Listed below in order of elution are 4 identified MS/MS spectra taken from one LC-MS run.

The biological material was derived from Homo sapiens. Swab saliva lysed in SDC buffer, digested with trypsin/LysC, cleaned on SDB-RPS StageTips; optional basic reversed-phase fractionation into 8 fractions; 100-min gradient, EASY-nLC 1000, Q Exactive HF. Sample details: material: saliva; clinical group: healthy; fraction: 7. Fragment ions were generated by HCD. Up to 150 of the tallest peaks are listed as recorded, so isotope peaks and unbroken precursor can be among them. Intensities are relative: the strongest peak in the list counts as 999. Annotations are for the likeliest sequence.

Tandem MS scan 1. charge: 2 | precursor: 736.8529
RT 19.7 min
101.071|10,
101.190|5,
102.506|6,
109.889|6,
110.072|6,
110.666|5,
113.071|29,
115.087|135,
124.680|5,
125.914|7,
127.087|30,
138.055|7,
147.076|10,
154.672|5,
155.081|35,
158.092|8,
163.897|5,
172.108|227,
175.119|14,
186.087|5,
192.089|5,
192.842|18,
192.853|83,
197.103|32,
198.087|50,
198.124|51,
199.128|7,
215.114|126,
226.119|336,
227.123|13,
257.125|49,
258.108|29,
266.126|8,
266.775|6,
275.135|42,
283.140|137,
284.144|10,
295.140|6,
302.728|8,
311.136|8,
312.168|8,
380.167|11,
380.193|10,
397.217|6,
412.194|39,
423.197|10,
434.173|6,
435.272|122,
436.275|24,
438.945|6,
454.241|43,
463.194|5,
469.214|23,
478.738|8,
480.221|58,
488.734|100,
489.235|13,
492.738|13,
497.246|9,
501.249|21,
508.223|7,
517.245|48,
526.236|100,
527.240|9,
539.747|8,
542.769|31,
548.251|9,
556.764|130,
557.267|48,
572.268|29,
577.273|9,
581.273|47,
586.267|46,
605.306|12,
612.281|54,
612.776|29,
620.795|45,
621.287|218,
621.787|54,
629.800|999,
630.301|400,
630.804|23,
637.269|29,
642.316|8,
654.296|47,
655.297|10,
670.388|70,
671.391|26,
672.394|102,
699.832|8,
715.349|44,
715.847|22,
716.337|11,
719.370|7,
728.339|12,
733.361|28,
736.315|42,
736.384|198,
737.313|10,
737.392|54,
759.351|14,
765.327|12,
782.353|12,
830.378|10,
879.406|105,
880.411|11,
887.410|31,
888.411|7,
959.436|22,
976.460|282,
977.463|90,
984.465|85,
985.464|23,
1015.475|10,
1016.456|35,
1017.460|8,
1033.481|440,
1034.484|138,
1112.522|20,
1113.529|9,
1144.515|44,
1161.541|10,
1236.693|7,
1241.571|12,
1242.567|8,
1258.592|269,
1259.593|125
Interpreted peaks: 147.08 y1, 275.14 y2, 412.19 y3, 469.21 y4, 526.24 y5, 654.30 y6, 782.35 y7, 879.41 y8, 976.46 y9, 488.73 y9++, 1033.48 y10, 517.25 y10++, 1161.54 y11, 581.27 y11++, 1258.59 y12, 629.80 y12++, 215.11 b2, 312.17 b3, 497.25 b5, 257.13 y2-H2O, 258.11 y2-NH3, 637.27 y6-NH3, 765.33 y7-NH3, 959.44 y9-NH3, 1016.46 y10-NH3, 1144.52 y11-NH3, 1241.57 y12-NH3, 621.29 y12-NH3++, 699.83 y13-NH3++, 197.10 b2-H2O, 198.09 b2-NH3, 295.14 b3-NH3, 423.20 b4-NH3, 480.22 b5-NH3, 577.27 b6-NH3, 728.34 prec-NH3++, 127.09 int GP-CO, 155.08 int GP, 158.09 int QG-CO, 186.09 int QG, 198.12 int PQ-CO, 226.12 int PQ, 266.13 int HQ, 283.14 int PQG, 380.17 int QGGH, 380.19 int PQGP, 605.31 int PQGPPQ, 101.07 immonium Q, 110.07 immonium H, 199.13 int PQ-CO isotope, 227.12 int PQ isotope, 284.14 int PQG isotope, 489.24 y9++ isotope, 527.24 y5 isotope, 621.79 y12-NH3++ isotope, 630.30 y12++ isotope, 630.80 y12++ 2nd isotope, 655.30 y6 isotope, 880.41 y8 isotope, 977.46 y9 isotope, 1017.46 y10-NH3 isotope, 1034.48 y10 isotope, 1242.57 y12-NH3 isotope, 1259.59 y12 isotope
Rank 1: GR[Deamidated]PQGPPQQGGHQQ (prob. 0.99)
Mods: citrullination on R2; Monoisotopic mass: 1471.6916 Da; Error: -0.3 ppm; Bonds covered: 12 of 13; Protein: Salivary acidic proline-rich phosphoprotein 1/2 (PRH1, P02810); Residues the ladder does not order: G1-R2

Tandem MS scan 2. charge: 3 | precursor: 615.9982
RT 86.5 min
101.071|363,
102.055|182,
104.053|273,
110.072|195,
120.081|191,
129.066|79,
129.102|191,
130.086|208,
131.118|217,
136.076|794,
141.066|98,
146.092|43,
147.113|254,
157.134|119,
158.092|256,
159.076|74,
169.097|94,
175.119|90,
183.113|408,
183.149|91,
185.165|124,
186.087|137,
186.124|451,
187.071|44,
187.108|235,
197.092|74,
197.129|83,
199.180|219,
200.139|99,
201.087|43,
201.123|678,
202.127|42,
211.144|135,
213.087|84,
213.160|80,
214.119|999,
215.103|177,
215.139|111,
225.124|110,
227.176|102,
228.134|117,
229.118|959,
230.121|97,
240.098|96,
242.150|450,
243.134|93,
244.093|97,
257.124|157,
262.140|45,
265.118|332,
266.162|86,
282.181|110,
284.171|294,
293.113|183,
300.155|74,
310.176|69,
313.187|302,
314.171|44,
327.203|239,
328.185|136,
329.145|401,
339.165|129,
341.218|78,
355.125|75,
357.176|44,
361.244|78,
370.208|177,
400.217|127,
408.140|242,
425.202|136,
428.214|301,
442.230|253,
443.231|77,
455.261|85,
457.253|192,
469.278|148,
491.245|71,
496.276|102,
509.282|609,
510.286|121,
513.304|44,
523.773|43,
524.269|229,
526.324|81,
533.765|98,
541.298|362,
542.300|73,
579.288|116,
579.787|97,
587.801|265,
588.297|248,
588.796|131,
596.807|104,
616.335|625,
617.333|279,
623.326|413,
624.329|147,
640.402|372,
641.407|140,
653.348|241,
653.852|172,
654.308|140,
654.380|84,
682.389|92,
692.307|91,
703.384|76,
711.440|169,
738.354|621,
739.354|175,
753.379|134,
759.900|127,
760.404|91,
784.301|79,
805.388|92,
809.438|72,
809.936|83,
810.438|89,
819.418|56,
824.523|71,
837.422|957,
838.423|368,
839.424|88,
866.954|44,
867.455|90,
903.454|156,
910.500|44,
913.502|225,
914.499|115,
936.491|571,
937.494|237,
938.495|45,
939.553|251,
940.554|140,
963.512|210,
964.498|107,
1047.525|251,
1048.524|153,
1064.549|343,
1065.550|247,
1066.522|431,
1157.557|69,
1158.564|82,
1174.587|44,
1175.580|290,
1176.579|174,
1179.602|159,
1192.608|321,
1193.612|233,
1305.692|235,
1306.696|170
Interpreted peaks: 147.11 y1, 284.17 y2, 509.28 y4, 623.33 y5, 738.35 y6, 837.42 y7, 936.49 y8, 1064.55 y9, 1192.61 y10, 596.81 y10++, 1305.69 y11, 653.35 y11++, 759.90 y13++, 809.44 y14++, 866.95 y15++, 229.12 b2, 328.19 b3, 442.23 b4, 541.30 b5, 654.38 b6, 910.50 b8, 129.10 y1-H2O, 130.09 y1-NH3, 266.16 y2-H2O, 819.42 y7-H2O, 1047.53 y9-NH3, 523.77 y9-H2O++, 1174.59 y10-H2O, 1175.58 y10-NH3, 587.80 y10-H2O++, 310.18 b3-H2O, 425.20 b4-NH3, 524.27 b5-NH3, 201.12 a2, 513.30 a5, 313.19 int VNV, 314.17 int VVD, 327.20 int NVI, 329.15 int DVN, 341.22 int VIQ, 370.21 int IQQ, 428.21 int DVNV, 455.26 int NVIQ, 469.28 int VIQQ, 101.07 immonium Q, 110.07 immonium H, 202.13 a2 isotope, 230.12 b2 isotope, 443.23 b4 isotope, 510.29 y4 isotope, 542.30 b5 isotope, 624.33 y5 isotope, 653.85 y11++ isotope, 739.35 y6 isotope, 760.40 y13++ isotope, 809.94 y14++ isotope, 810.44 y14++ 2nd isotope, 838.42 y7 isotope, 839.42 y7 2nd isotope, 867.46 y15++ isotope, 937.49 y8 isotope, 938.50 y8 2nd isotope, 1048.52 y9-NH3 isotope, 1065.55 y9 isotope, 1176.58 y10-NH3 isotope, 1193.61 y10 isotope, 1306.70 y11 isotope
Rank 1: LDVNVIQQVVDNPQHK (prob. 0.99)
Mods: none; Monoisotopic mass: 1844.9745 Da; Error: -0.9 ppm; Bonds covered: 14 of 15; Protein: BPI fold-containing family A member 2 (BPIFA2, Q96DR5); Residues the ladder does not order: P13-Q14

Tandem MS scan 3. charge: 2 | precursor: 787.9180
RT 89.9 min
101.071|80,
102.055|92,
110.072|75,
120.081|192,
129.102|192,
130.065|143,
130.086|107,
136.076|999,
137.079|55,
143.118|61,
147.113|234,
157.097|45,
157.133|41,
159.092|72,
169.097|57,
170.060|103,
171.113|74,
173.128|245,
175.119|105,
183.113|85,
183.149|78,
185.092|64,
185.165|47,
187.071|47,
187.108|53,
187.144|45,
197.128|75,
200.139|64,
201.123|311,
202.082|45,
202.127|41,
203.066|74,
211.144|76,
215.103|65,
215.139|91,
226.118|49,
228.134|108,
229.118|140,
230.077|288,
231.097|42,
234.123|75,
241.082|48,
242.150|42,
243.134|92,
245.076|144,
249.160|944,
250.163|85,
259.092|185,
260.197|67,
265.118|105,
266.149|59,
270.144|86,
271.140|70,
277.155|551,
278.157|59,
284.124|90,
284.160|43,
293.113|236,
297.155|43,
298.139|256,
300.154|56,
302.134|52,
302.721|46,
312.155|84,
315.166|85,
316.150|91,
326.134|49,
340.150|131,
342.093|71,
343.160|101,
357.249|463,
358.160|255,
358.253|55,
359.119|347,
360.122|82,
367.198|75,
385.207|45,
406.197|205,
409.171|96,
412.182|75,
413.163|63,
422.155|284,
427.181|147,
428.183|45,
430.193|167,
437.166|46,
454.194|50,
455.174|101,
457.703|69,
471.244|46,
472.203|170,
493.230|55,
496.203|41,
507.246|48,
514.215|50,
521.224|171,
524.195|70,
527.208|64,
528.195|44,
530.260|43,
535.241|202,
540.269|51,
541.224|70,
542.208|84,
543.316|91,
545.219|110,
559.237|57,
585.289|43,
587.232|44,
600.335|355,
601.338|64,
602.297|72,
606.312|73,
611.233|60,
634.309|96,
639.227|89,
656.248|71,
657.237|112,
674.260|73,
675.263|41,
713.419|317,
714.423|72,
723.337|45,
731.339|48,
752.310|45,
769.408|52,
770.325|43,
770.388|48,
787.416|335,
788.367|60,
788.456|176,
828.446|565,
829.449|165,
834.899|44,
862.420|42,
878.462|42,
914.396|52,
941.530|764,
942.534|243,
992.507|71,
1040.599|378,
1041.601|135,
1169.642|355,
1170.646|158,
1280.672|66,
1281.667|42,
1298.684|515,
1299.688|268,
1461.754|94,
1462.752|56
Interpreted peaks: 147.11 y1, 260.20 y2, 357.25 y3, 543.32 y5, 600.34 y6, 713.42 y7, 828.45 y8, 941.53 y9, 1040.60 y10, 1169.64 y11, 1298.68 y12, 1461.75 y13, 277.16 b2, 406.20 b3, 535.24 b4, 634.31 b5, 862.42 b7, 129.10 y1-H2O, 130.09 y1-NH3, 1280.67 y12-H2O, 249.16 a2, 507.25 a4, 606.31 a5, 143.12 int LG-CO, 171.11 int LG, 183.15 int PI-CO, 187.07 int GE, 201.12 int EV-CO, 211.14 int PI, 228.13 int LGG, 229.12 int EV, 231.10 int Q[Deamidated]E-CO, 241.08 int Q[Deamidated]E-H2O, 259.09 int Q[Deamidated]E, 265.12 int YQ[Deamidated]-CO, 284.12 int GEP, 293.11 int YQ[Deamidated], 340.15 int Q[Deamidated]EV-H2O, 343.16 int DLGG, 358.16 int Q[Deamidated]EV, 422.16 int YQ[Deamidated]E, 471.24 int Q[Deamidated]EVI, 521.22 int YQ[Deamidated]EV, 102.06 immonium E, 136.08 immonium Y, 137.08 immonium Y isotope, 202.13 int EV-CO isotope, 250.16 a2 isotope, 278.16 b2 isotope, 358.25 y3 isotope, 601.34 y6 isotope, 714.42 y7 isotope, 829.45 y8 isotope, 942.53 y9 isotope, 1041.60 y10 isotope, 1170.65 y11 isotope, 1281.67 y12-H2O isotope, 1299.69 y12 isotope, 1462.75 y13 isotope
Rank 1: IYQ[Deamidated]EVIDLGGEPIK (prob. 0.99)
Mods: deamidation on Q3; Monoisotopic mass: 1573.8239 Da; Error: -1.6 ppm; Bonds covered: 12 of 13; Residues the ladder does not order: G10-E11

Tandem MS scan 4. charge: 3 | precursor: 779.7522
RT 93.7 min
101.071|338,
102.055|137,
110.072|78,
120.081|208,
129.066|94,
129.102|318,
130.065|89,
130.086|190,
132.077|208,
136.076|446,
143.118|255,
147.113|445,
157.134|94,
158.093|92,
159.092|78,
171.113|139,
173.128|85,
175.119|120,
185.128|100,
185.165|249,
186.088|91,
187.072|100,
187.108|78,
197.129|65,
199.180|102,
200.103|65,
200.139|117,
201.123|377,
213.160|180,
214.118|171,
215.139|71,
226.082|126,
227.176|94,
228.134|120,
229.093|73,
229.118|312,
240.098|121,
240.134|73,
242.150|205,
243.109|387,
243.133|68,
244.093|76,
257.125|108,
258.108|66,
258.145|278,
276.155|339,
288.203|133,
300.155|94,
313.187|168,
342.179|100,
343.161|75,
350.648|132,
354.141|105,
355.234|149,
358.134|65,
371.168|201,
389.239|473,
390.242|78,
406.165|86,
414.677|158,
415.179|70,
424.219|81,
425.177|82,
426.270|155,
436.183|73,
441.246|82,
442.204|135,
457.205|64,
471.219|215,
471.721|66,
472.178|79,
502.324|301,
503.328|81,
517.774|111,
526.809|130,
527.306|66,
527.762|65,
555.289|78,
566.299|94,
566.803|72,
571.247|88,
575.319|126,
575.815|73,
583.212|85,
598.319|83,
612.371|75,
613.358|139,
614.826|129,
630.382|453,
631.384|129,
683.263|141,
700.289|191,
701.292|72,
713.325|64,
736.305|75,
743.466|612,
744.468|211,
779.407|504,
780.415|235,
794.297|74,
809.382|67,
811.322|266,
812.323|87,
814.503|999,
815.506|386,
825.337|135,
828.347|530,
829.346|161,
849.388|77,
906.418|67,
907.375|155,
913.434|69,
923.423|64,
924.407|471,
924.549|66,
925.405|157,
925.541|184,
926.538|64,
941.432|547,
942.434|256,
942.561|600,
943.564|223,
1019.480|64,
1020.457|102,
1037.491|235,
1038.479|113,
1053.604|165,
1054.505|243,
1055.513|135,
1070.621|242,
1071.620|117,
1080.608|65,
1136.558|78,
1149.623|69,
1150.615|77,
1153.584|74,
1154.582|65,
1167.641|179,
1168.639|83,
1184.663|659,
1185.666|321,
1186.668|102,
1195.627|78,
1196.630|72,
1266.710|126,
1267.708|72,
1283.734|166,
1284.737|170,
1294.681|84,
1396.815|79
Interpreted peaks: 147.11 y1, 276.16 y2, 389.24 y3, 502.32 y4, 630.38 y5, 743.47 y6, 814.50 y7, 942.56 y8, 1070.62 y9, 1184.66 y10, 1283.73 y11, 1396.82 y12, 229.12 b2, 343.16 b3, 457.21 b4, 571.25 b5, 700.29 b6, 828.35 b7, 941.43 b8, 1153.58 b10, 129.10 y1-H2O, 130.09 y1-NH3, 258.15 y2-H2O, 612.37 y5-H2O, 613.36 y5-NH3, 924.55 y8-H2O, 925.54 y8-NH3, 526.81 y9-H2O++, 1167.64 y10-NH3, 1266.71 y11-NH3, 683.26 b6-NH3, 811.32 b7-NH3, 923.42 b8-H2O, 924.41 b8-NH3, 1037.49 b9-NH3, 1136.56 b10-NH3, 201.12 a2, 913.43 a8, 157.13 int AI-CO, 185.13 int AI, 185.17 int LV-CO, 199.18 int LL-CO, 200.10 int QA, 213.16 int LV, 214.12 int VN, 215.14 int LE-CO, 226.08 int EN-H2O, 227.18 int LL, 229.09 int NN, 240.10 int EQ-H2O, 242.15 int QL, 243.11 int NQ, 243.13 int LE, 244.09 int EN, 257.13 int QQ, 258.11 int EQ, 313.19 int QAI, 342.18 int VNQ, 355.23 int QLL, 358.13 int ENN, 371.17 int NQQ, 426.27 int AIQI, 441.25 int QQAI, 442.20 int NQQA, 472.18 int ENNN, 101.07 immonium Q, 102.06 immonium E, 390.24 y3 isotope, 503.33 y4 isotope, 527.31 y9-H2O++ isotope, 631.38 y5 isotope, 701.29 b6 isotope, 744.47 y6 isotope, 812.32 b7-NH3 isotope, 815.51 y7 isotope, 829.35 b7 isotope, 925.41 b8-NH3 isotope, 926.54 y8-NH3 isotope, 942.43 b8 isotope, 943.56 y8 isotope, 1071.62 y9 isotope, 1154.58 b10 isotope, 1168.64 y10-NH3 isotope, 1185.67 y10 isotope, 1186.67 y10 2nd isotope, 1267.71 y11-NH3 isotope, 1284.74 y11 isotope
Rank 1: VENNNEQLLVNQQAIQILEK (prob. 0.99)
Mods: none; Monoisotopic mass: 2336.2336 Da; Error: +0.5 ppm; Bonds covered: 18 of 19; Protein: Guanylate-binding protein 6 (GBP6, Q6ZN66); Residues the ladder does not order: V1-E2